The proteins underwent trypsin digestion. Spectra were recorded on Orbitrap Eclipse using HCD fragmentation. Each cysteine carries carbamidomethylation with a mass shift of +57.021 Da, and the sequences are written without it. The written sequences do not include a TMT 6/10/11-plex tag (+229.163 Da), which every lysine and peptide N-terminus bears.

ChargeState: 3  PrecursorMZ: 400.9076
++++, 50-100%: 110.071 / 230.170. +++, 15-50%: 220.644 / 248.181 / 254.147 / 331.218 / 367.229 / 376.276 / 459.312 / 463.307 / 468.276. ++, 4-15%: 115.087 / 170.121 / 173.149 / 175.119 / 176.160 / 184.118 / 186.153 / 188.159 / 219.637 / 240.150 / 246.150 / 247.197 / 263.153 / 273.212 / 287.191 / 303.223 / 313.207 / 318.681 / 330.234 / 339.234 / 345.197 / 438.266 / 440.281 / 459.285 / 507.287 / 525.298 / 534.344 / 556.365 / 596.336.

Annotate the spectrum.
| m/z | ion |
|---|---|
| 376.276 | y1 |
| 463.307 | y2 |
| 534.344 | y3 |
| 367.229 | b1 |
| 184.118 | b1(2+) |
| 438.266 | b2 |
| 219.637 | b2(2+) |
| 525.298 | b3 |
| 263.153 | b3(2+) |
| 596.336 | b4 |
| 507.287 | b3-18 |
| 254.147 | b3-18(2+) |
| 339.234 | a1 |
| 110.071 | imm H |
| 230.170 | intact tag |

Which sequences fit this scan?
HASAAASK (99%)

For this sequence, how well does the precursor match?
The theoretical m/z is 400.9082, which gives an error of -1.5 ppm.

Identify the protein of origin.
FMR1-interacting protein NUFIP2 (Nufip2, Q5F2E7), residues 323 to 330.

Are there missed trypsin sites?
It has none.

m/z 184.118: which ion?
Peak at m/z 184.118, assigned b1(2+): the first residue (H), charge 2+.